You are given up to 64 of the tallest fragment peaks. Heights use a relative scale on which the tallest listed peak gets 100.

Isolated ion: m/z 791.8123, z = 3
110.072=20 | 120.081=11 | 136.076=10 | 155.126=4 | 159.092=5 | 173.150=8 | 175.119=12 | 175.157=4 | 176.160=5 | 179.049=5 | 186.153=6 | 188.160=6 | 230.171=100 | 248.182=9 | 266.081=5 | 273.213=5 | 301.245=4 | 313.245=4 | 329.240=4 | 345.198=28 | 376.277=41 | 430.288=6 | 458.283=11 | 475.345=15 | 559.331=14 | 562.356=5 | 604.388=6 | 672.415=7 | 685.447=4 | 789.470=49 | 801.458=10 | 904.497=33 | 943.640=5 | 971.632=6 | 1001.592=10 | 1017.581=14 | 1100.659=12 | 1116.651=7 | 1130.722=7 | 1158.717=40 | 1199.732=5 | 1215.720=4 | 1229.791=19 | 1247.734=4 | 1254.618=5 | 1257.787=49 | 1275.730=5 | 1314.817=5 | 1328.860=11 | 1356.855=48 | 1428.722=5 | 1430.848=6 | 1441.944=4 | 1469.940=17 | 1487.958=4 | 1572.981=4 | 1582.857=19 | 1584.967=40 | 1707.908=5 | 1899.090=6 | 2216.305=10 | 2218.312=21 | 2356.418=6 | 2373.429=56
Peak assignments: 230.171 is whole tag, 345.198 is b1, 376.277 is y1, 430.288 is a2, 458.283 is b2, 475.345 is y2, 559.331 is b3, 604.388 is y3, 672.415 is b4, 685.447 is internal EK[+229.1629]VV, 789.470 is y5, 801.458 is b5, 904.497 is y6, 1017.581 is y7, 1116.651 is y8, 1130.722 is a6, 1158.717 is b6, 1215.720 is y9, 1229.791 is a7, 1257.787 is b7, 1328.860 is a8, 1356.855 is b8, 1441.944 is a9, 1469.940 is b9, 1572.981 is y10, 1584.967 is b10, 1899.090 is b13, 2373.429 is p
Candidate: [+229.1629]-DLTIEK[+229.1629]VVIN[+0.9840]GQEVK[+229.1629]
Certainty: very high, 99%
Other contenders: n/a
Modified residues: a TMT 6/10/11-plex tag on the N-terminus, a TMT 6/10/11-plex tag on K6, deamidation on N10 and a TMT 6/10/11-plex tag on K15; Chemical formula: C98[13C]12H188N21[15N]3O32; Precursor mass error: +0.7 ppm; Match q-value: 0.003; Source protein: Leukotriene A-4 hydrolase (LTA4H, P09960); Organism: Homo sapiens; Stretches of unproven order: G11-Q12

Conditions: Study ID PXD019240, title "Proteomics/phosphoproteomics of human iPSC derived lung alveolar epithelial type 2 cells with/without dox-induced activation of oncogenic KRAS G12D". Sample source (organism): Homo sapiens. Proteins were subjected to digestion with trypsin. Recorded on Q Exactive HF-X. Where isotope peaks gave a fragment's charge, it was converted to its singly charged m/z.